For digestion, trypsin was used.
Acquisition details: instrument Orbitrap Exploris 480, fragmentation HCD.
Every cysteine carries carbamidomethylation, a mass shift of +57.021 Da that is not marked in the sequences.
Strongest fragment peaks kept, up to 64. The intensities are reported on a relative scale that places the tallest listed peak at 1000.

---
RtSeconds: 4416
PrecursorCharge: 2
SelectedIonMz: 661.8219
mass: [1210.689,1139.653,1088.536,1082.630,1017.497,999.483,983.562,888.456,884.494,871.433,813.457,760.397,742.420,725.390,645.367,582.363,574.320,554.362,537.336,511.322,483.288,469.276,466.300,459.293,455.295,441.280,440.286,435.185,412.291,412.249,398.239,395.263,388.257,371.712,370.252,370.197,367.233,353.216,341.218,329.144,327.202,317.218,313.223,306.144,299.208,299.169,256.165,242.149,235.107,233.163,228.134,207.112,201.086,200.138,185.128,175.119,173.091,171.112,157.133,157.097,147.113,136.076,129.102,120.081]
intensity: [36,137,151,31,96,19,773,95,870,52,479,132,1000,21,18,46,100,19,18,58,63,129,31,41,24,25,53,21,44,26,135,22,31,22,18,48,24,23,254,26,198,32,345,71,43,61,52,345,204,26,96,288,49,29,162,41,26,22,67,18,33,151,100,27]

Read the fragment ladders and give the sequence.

From precursor m/z 661.8219 and charge 2+, the neutral mass comes to 1321.629 Da.

The y-ion series, read from the C-terminus, with a start of 19.018 (water plus a proton):
y1 147.113: +128.095 = K
y3 317.218: +170.105 = possibly A + V, or G + L/I (order not shown)
y4 388.257: +71.039 = A
y5 459.293: +71.036 = A
y6 574.320: +115.027 = D
y7 760.397: +186.077 = W
y8 888.456: +128.059 = Q
y9 1017.497: +129.041 = E
y10 1088.536: +71.039 = A
From the final y ion to the full peptide (MH+): 234.10 = possibly A + Y, or F + S, or H + P (order not shown)

b ladder as read from the N-terminus, with a proton (1.007) as the base:
b2 235.107: +234.100 = possibly A + Y, or F + S, or H + P (order not shown)
b3 306.144: +71.037 = A
b4 435.185: +129.041 = E

That gives {234.100}AEQWDAA{170.105}K; these steps do not settle the rest.

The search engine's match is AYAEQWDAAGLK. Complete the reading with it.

AY accounts for the 234.100 gap (calc. 234.100).
GL accounts for the 170.105 gap (calc. 170.106).
Calculated mass 1321.630 Da; observed 1321.629 Da.

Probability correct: 99%
Assigned peaks: [(207.112, "a2"), (235.107, "b2"), (136.076, "imm. Y"), (1088.536, "y10"), (760.397, "y7"), (574.320, "y6"), (129.102, "y1-H2O"), (1017.497, "y9"), (888.456, "y8"), (306.144, "b3"), (871.433, "y8-NH3"), (299.208, "y3-H2O"), (459.293, "y5"), (147.113, "y1"), (317.218, "y3"), (388.257, "y4"), (435.185, "b4"), (999.483, "y9-H2O")]
Looks chimeric with: IAGVVAAPASQLAR [z=2] - y1 175.119, b2 185.128, b3 242.149, b4 341.218, b5 440.286, b6 511.322, b7 582.363, y6 645.367, y7 742.420, y8 813.457, y9 884.494, y10 983.562, y11 1082.630, y12 1139.653, y13 1210.689